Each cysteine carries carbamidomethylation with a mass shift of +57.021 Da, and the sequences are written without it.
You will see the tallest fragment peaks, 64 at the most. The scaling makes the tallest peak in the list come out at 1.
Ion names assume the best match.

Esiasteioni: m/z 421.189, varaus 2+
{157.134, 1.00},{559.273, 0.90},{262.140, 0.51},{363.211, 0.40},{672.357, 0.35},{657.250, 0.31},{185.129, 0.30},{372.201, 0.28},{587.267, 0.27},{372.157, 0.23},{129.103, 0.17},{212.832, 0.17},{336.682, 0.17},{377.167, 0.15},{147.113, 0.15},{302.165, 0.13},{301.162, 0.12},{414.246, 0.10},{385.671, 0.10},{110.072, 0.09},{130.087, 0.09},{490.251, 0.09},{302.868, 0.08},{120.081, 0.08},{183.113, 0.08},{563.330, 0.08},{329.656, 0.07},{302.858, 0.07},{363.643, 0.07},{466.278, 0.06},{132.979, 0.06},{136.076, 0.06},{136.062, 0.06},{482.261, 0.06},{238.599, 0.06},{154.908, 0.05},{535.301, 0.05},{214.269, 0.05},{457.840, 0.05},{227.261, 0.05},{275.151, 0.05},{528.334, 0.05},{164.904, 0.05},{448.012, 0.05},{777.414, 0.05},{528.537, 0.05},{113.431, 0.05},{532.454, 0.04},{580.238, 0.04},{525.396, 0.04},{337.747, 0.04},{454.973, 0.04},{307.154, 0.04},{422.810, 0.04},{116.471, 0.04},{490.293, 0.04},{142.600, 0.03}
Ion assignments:
157.13	a2
559.27	y5-98
262.14	y2
672.36	y6-98
657.25	y5
185.13	b2
372.20	p-98^2
129.10	y1-18
336.68	y6-98^2
377.17	y3
147.11	y1
385.67	y6^2
130.09	y1-17
490.25	y4
482.26	b5-98
580.24	b5
Peptide candidates:
* ALS[+79.9663]LDDK - 0.99
Calculated monoisotopic mass: 840.3630 Da; Backbone bonds with an ion: 6 of 6; Protein match: Phosphatidylinositol polyphosphate 5-phosphatase type IV (INPP5E, Q9NRR6); Residues: 83-89; Neutral mass: 840.363 Da

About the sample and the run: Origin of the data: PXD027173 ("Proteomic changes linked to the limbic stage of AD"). The sample originates from Homo sapiens. The sample: material: brain tissue, entorhinal cortex; clinical group: Alzheimer's disease (Braak stage III-IV); extract: Fe(III)-IMAC phosphopeptide enrichment. The digesting enzyme was trypsin. Recorded with HCD fragmentation (instrument: Q Exactive HF).